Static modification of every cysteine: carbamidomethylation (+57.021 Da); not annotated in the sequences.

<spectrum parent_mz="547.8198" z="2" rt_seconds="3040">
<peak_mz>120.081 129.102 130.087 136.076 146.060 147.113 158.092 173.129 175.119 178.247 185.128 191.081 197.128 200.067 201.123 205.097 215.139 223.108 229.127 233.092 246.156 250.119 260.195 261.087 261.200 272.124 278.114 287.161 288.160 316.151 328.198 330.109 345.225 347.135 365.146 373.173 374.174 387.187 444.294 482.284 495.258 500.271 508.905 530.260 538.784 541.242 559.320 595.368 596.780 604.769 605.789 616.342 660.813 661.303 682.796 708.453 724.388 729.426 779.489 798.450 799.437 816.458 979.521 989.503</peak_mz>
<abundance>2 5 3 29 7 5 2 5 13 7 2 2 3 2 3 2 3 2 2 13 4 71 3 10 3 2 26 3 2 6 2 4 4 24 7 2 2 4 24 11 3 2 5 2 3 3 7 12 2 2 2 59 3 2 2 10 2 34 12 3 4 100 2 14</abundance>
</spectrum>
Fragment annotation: 175.119 (y_1 +R) | 482.284 (y_4 +GIH) | 595.368 (y_5 +L) | 708.453 (y_6 +L) | 779.489 (y_7 +A) | 316.151 (b_3 +SDI) | 387.187 (b_4 +A) | 500.271 (b_5 +L) | 158.092 (y_1-NH3)
Best hit: SDIALLGIHR - 80%
Precursor neutral mass: 1093.625 Da

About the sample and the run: Biological source: Moorella thermoacetica ATCC 39073. Recorded for this sample: strain: ATCC 39073. Digested with trypsin. Fragmentation was carried out by HCD, with Orbitrap Fusion Lumos as the instrument.